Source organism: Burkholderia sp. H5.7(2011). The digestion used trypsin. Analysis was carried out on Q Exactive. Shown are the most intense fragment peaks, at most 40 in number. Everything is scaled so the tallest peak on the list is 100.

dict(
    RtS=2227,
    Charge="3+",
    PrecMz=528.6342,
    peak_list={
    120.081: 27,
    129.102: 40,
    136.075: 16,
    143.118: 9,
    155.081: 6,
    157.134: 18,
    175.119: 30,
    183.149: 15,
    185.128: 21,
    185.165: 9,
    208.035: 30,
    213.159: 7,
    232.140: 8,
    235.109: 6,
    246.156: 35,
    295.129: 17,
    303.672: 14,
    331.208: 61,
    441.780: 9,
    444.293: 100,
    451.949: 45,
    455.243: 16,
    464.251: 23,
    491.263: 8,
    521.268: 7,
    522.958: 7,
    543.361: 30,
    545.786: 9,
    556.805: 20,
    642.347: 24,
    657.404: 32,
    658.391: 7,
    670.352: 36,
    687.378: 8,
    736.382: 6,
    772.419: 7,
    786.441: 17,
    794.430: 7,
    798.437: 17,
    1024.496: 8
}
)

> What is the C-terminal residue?
Arginine (R)

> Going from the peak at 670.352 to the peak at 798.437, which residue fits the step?
The spacing of 128.085 matches lysine (K), whose residue mass is 128.095.

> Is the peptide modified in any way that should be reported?
No modification to report.

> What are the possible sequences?
DDLRGLKENVIVGR
P(correct): 0.99
Could also be: none found

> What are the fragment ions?
444.293 (y4); 331.208 (y3); 451.949 (y12(3+)); 670.352 (b6); 657.404 (y6); 175.119 (y1); 543.361 (y5); 464.251 (b8(2+)); 786.441 (y7); 798.437 (b7); 455.243 (b8-H2O(2+)); 185.165 (internal-VI-CO); 232.140 (y2); 1024.496 (b9-NH3); 522.958 (precursor-NH3(3+)); 521.268 (b9(2+)); 213.159 (internal-VI)